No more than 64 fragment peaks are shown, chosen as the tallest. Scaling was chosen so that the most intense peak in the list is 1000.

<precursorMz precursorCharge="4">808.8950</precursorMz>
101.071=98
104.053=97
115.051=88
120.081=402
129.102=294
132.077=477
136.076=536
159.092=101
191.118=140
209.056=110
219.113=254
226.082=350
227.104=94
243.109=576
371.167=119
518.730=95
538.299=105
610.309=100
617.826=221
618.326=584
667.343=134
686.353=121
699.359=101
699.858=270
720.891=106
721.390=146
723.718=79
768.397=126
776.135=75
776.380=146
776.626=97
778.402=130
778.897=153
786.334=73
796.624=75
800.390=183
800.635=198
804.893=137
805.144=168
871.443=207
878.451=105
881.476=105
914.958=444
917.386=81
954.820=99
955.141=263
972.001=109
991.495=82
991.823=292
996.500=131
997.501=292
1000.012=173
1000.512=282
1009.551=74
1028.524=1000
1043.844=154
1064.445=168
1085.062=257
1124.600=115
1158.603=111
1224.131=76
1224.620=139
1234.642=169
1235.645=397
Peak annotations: [(101.071, "Q immonium"), (104.053, "M immonium"), (115.051, "internal-GG"), (120.081, "F immonium"), (136.076, "Y immonium"), (159.092, "W immonium"), (226.082, "b2-NH3"), (243.109, "b2"), (371.167, "b3"), (538.299, "y4"), (610.309, "y15(3+)"), (667.343, "y5"), (720.891, "y12(2+)"), (721.390, "y12(2+) 13C"), (723.718, "y19(3+)"), (768.397, "y6"), (778.402, "y13(2+)"), (778.897, "y13(2+) 13C"), (786.334, "b7"), (871.443, "y14(2+)"), (881.476, "y7"), (914.958, "y15(2+)"), (917.386, "b8"), (954.820, "y25(3+)"), (991.495, "y17-NH3(2+)"), (996.500, "y8"), (997.501, "y26(3+)"), (1000.012, "y17(2+)"), (1000.512, "y17(2+) 13C"), (1028.524, "y18(2+)"), (1064.445, "b9"), (1085.062, "y19(2+)"), (1124.600, "y9"), (1158.603, "y20(2+)"), (1224.131, "y21(2+)")]
Likeliest peptide: NQQDDGKMFIGGLSWDTSKKDLTEYLSR
Estimated probability: 99%
Modified residues: none; Backbone bonds with an ion: 17 of 27; Stretches of unproven order: N1-Q2, D4-K7, G12-L13, T17-K19, Y25-R28

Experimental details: Sample origin: Homo sapiens. Recorded for this sample: strain: HEK293T; medium: DMEM with 10% fetal calf serum and 2 mM glutamine; method: Q Exactive, HCD, label-free. The protease here was trypsin. Note that fragmentation was by HCD.